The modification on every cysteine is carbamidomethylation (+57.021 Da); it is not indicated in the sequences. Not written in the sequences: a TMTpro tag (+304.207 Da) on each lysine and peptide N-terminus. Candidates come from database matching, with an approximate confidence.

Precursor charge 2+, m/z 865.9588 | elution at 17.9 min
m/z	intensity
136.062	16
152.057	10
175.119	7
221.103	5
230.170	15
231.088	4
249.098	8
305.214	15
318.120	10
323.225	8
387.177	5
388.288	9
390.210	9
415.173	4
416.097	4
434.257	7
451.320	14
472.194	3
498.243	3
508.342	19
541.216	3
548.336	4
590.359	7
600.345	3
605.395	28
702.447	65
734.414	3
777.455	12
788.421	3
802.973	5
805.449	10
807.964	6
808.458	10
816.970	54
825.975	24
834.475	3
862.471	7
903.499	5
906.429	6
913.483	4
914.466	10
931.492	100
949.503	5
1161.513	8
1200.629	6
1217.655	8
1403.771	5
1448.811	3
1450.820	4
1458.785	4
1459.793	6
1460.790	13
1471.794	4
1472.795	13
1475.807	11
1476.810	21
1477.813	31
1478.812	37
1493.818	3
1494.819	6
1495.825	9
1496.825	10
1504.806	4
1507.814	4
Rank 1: ERSGAGS[Phospho]PPGK
Estimated confidence: 99%
Molecular formula: C58[13C]14H122N17[15N]4O25P; Mass error: +1.2 ppm; Share of listed intensity explained: 46%; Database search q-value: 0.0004; Organism: Mus musculus; Precursor neutral mass: 1729.903 Da; Residues the ladder does not order: S3-G4
Annotation: b7-H3PO4 931.492, y4 702.447, prec-H3PO4^2+ 816.970, y3 605.395, y2 508.342, cleaved tag 305.214, y1 451.320, a5 777.455, b5 805.449, b6 862.471, b2 590.359, b1 434.257, a6 834.475, b4 734.414, y10-H3PO4^2+ 600.345, b5-NH3 788.421

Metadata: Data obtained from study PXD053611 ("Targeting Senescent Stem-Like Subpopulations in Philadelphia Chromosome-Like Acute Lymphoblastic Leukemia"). Species of origin: Mus musculus. Recorded for this sample: run type: fraction series; material: leukemia cells from xenograft; health: CRLF2-rearranged Ph-like B-cell acute lymphoblastic leukemia; treatment: ruxolitinib in vivo; extract: TiO2 phosphopeptide enrichment; mixed channels: ruxolitinib 0, 3, 7, 28, 56 days in two xenograft models; fraction: 11. The digesting enzyme was trypsin. Instrument: Q Exactive HF; fragmentation: HCD.